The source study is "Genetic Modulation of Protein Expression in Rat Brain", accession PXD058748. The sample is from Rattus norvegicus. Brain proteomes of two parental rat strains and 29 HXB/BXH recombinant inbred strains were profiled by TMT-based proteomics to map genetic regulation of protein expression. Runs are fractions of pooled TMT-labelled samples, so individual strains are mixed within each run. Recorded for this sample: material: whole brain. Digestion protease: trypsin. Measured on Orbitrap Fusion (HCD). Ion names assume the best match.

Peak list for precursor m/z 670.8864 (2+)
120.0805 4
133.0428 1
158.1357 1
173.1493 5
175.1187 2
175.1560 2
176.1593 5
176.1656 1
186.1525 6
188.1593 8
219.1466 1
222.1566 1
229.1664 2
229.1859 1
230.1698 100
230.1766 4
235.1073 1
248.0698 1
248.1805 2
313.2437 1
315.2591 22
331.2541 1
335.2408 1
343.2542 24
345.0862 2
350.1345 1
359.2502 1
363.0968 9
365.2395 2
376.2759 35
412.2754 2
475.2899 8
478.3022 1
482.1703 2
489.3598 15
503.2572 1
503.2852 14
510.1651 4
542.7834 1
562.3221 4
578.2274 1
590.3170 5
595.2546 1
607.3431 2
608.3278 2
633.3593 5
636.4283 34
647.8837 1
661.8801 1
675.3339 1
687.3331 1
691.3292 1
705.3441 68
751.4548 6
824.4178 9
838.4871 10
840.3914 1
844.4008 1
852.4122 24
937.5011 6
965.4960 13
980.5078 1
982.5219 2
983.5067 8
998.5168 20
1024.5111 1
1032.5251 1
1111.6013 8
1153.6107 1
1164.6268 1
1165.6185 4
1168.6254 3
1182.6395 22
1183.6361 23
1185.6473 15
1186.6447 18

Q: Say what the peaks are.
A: 120.0805: imm(F) | 133.0428: imm(C(cam)) | 230.1698: intact tag | 248.0698: int(C(+57.02)S) | 315.2591: a1 | 343.2542: b1 | 345.0862: int(C(+57.02)SD-H2O) | 350.1345: int(SDF) | 359.2502: y1-NH3 | 363.0968: int(C(+57.02)SD) | 376.2759: y1 | 475.2899: a2 | 489.3598: y2 | 503.2852: b2 | 510.1651: int(C(+57.02)SDF) | 562.3221: a3 | 590.3170: b3 | 636.4283: y3 | 661.8801: p-H2O++ | 687.3331: b4-H2O | 705.3441: b4 | 751.4548: y4 | 824.4178: a5 | 838.4871: y5 | 852.4122: b5 | 937.5011: a6 | 965.4960: b6 | 980.5078: y6-H2O | 998.5168: y6

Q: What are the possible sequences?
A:
* (+229.16)-LC(+57.02)SDFLK(+229.16) | 99%